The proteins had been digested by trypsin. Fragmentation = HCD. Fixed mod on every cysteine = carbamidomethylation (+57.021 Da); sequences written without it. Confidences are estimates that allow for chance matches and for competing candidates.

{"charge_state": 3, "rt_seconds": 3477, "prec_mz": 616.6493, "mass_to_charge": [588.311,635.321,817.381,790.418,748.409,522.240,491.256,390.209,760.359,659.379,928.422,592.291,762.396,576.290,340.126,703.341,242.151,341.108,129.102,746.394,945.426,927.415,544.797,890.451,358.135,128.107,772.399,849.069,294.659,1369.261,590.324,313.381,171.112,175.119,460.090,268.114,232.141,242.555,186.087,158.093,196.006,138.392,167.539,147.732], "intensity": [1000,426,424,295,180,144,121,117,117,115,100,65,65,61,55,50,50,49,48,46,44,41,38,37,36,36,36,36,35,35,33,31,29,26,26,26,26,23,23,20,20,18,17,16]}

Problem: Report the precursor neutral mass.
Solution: Neutral mass = 3 × (m/z − 1.00728) = 1846.926 Da.

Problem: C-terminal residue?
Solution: Arginine, symbol R.

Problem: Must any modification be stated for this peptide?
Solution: Yes, the peptide carries acetylation on the N-terminus.

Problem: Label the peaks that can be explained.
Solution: y1 +R = 175.119 | y2 +G = 232.141 | y4 +GT = 390.209 | y5 +T = 491.256 | y6 +P = 588.311 | y6++ = 294.659 | y7 +D = 703.341 | y8 +G = 760.359 | y9 +G = 817.381 | b5 = 659.379 | b6 +M = 790.418 | b9++ +IQG = 544.797 | y1-NH3 = 158.093 | y10-NH3 = 928.422 | b6-H2O = 772.399 | a1 = 128.107 | QG internal = 186.087 | IQ internal = 242.151 | QGGD internal = 358.135 | KDFM internal = 522.240

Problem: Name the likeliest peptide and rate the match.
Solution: [Acetyl]-IIKDFMIQGGDPTGTGR - very high, 99%

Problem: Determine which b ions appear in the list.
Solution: b5, b6 and b9.

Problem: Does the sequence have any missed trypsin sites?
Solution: 1 missed, following K3.

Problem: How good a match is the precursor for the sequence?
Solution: m/z (calc) = 616.6489; error = +0.7 ppm.